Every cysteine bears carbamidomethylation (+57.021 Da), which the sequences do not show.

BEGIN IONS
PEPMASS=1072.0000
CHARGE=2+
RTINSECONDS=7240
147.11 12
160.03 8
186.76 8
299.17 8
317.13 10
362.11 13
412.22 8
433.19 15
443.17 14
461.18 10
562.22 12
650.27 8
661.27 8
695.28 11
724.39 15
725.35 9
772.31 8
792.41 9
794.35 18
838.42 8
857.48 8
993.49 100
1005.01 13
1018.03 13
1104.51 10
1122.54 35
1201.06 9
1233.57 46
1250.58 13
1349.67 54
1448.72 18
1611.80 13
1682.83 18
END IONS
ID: GSCGVAYVVQEPGDYEVSVK - 0.99
Mods: only the fixed ones
Calculated monoisotopic mass: 2141.9939 Da
Precursor error: -4.0 ppm
Intensity explained: 76%
Bond coverage: 10 of 19
From protein: Filamin-A (FLNA, P21333)
Observed mass: 2141.985 Da
Residues the ladder does not order: G1-G4, P12-D14, Y15-V19
Fragment matches: 993.49: y9 | 1349.67: y12 | 1233.57: y11-NH3 | 1122.54: y10 | 794.35: b8 | 1682.83: y15 | 1448.72: y13 | 433.19: a5 | 724.39: y6 | 443.17: b5-H2O | 1250.58: y11 | 362.11: b4 | 1611.80: y14 | 562.22: internal PGDYE | 147.11: y1 | 695.28: b7 | 461.18: b5 | 317.13: internal CGV

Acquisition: Organism(s): Homo sapiens. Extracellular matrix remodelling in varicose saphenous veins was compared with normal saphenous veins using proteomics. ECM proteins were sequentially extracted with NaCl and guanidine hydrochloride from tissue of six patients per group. Sample conditions: material: saphenous vein tissue; clinical group: varicose vein; extract: 0.5 M NaCl extract. These are HCD spectra.